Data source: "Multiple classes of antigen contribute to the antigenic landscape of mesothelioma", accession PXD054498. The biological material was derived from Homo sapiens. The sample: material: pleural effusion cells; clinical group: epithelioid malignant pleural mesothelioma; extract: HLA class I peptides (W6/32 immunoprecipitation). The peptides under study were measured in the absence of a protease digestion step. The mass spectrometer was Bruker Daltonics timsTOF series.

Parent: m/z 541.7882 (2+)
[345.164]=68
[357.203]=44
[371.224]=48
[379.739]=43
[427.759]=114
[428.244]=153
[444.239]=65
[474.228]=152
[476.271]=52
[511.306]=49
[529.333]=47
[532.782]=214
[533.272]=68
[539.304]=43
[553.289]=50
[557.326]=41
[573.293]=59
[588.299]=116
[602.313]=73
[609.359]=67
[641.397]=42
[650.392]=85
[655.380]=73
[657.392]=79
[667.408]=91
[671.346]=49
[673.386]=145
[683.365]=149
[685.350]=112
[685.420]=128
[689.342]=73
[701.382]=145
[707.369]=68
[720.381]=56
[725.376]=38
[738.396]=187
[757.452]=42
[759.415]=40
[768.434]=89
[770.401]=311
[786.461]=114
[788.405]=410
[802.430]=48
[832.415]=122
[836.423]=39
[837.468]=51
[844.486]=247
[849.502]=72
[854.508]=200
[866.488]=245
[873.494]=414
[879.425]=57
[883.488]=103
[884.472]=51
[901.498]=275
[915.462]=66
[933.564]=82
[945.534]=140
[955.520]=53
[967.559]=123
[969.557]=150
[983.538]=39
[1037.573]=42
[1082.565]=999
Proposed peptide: DTKEKVSIY (0.99)
PTMs: none; Calculated monoisotopic mass: 1081.5655 Da; Precursor mass error: -3.4 ppm; Share of listed intensity explained: 57%; Backbone bonds with an ion: 8 of 8; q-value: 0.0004; Protein match: Plectin (PLEC, Q15149); Position in protein: 3501-3509; Taxon: Homo sapiens; Precursor neutral mass: 1081.562 Da
Peak labels:
609.359,y5
738.396,y6
866.488,y7
967.559,y8
345.164,b3
474.228,b4
602.313,b5
701.382,b6
788.405,b7
901.498,b8
720.381,y6-H2O
849.502,y7-NH3
683.365,b6-H2O
770.401,b7-H2O
883.488,b8-H2O
884.472,b8-NH3
673.386,a6
873.494,a8
532.782,precursor-H2O++
533.272,precursor-NH3++
1082.565,precursor
444.239,int EKVS